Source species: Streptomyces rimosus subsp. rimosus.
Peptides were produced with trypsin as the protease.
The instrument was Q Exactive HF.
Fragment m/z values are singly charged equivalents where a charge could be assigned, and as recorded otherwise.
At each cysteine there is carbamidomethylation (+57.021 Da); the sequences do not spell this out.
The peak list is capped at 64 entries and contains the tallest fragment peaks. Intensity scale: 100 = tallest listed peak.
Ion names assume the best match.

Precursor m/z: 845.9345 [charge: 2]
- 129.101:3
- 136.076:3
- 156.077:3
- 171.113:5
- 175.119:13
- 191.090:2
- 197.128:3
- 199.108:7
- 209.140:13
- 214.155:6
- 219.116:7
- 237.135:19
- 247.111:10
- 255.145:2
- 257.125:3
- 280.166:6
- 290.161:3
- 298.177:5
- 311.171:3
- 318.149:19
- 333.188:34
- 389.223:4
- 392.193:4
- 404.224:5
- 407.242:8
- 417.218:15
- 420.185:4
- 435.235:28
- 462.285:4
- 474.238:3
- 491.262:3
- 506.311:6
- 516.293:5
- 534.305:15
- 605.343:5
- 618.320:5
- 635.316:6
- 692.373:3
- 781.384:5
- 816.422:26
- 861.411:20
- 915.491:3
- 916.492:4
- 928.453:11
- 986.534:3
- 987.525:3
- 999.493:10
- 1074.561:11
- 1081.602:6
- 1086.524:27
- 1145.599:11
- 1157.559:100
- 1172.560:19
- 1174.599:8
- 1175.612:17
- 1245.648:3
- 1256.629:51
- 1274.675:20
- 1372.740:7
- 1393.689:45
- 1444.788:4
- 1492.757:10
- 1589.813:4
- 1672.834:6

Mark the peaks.
y11 (1157.559); y12 (1256.629); y13 (1393.689); y3 (333.188); b4 (435.235); y10 (1086.524); int VH (237.135); b5 (534.305); int VH-CO (209.140); y1 (175.119); y8 (928.453); y14 (1492.757); y9 (999.493); a4 (407.242); b2 (199.108); a5 (506.311); b3-H2O (280.166); a2 (171.113); y6 (618.320); b5-H2O (516.293); y7 (781.384); b6 (605.343); b3 (298.177); y15 (1589.813); Y immonium (136.076); b7 (692.373); int PV (197.128)

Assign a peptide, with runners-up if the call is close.
TPVHVASAFYGLDGTR
ID confidence: confident, 99%
Not ruled out: n/a

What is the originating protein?
Ubiquinone biosynthesis O-methyltransferase (ubiG6, A0ABY3ZBY7), residues 13 to 28.

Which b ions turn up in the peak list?
b2, b3, b4, b5, b6 and b7.

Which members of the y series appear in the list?
y1, y3, y6, y7, y8, y9, y10, y11, y12, y13, y14 and y15.